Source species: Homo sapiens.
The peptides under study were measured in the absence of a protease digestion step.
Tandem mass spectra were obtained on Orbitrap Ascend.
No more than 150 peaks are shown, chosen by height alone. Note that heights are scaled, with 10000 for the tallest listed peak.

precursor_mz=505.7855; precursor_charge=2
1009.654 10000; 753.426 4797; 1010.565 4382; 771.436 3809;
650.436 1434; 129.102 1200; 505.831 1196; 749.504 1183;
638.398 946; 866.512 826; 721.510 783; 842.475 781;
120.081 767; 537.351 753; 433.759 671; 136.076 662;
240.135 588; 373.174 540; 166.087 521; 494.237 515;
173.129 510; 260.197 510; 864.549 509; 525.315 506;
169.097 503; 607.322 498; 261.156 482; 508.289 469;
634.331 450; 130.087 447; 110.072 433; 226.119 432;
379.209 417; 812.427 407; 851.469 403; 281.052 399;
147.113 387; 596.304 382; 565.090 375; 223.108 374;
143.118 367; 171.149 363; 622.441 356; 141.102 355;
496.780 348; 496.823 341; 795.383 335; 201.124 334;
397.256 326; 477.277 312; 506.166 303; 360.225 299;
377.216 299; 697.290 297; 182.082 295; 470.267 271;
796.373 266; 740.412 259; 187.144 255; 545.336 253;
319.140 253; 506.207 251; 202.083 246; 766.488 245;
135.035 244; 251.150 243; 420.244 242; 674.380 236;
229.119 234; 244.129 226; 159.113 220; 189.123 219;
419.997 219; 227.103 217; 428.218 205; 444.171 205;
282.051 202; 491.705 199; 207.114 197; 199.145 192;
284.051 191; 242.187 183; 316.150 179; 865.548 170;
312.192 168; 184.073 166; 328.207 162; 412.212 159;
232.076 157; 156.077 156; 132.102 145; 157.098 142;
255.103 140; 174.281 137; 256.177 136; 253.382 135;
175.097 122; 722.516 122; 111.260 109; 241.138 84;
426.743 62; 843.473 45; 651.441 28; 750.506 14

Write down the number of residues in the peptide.
It contains 9 residues.

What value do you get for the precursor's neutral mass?
Mass (neutral) 1009.556 Da, computed as (m/z − 1.00728) × 2.

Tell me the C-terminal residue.
Lysine (K).

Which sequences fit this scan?
1) GSIDIQHLK | 0.99

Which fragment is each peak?
- y1, 147.113
- y2, 260.197
- y3, 397.256
- y4, 525.315
- y5, 638.398
- y6, 753.426
- y6++, 377.216
- y7, 866.512
- y7++, 433.759
- y8++, 477.277
- b4, 373.174
- y1-H2O, 129.102
- y1-NH3, 130.087
- y2-H2O, 242.187
- y4-NH3, 508.289
- b3-H2O, 240.135
- b6-H2O, 596.304
- precursor-H2O++, 496.780
- precursor, 1010.565
- internal-SID, 316.150
- internal-IQH, 379.209
- internal-DIQH, 494.237
- Imm-H, 110.072
- b3-H2O M+1, 241.138
Likely co-fragmented peptide: RVPLAIVNK, 2+, precursor 505.33. Ions: b2 256.177, y2 261.156, y3 360.225, b5 537.351, b6 650.436, b7 749.504